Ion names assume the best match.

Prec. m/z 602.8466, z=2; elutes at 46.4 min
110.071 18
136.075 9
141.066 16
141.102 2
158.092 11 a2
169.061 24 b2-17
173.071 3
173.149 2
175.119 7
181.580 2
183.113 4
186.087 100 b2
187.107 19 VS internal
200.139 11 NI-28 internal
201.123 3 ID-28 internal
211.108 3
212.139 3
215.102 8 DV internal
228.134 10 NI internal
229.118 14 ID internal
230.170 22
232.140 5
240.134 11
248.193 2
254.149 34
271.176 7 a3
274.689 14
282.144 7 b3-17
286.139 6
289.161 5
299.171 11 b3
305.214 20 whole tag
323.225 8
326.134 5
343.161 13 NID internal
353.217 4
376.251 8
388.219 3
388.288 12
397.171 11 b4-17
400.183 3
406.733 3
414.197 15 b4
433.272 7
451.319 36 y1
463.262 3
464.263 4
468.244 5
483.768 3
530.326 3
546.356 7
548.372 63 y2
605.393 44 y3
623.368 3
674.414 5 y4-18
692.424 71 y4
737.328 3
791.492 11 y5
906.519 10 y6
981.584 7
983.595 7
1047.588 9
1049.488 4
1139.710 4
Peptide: ANIDVSGPK[+304.2071] (secure, 99%)
Modifications: a TMTpro tag on K9 | Chemical formula: C46[13C]7H90N12[15N]2O17 | Precursor error: +0.2 ppm | Explained intensity: 65% | Bonds covered: 7 of 8 | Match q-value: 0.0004 | Species: Mus musculus | Precursor neutral mass: 1203.679 Da | Order taken from the database: A1-N2

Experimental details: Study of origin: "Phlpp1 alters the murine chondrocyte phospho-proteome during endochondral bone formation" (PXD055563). The sample was prepared from Mus musculus. The digestion used trypsin. Measurements were performed with Orbitrap Fusion Lumos as the instrument.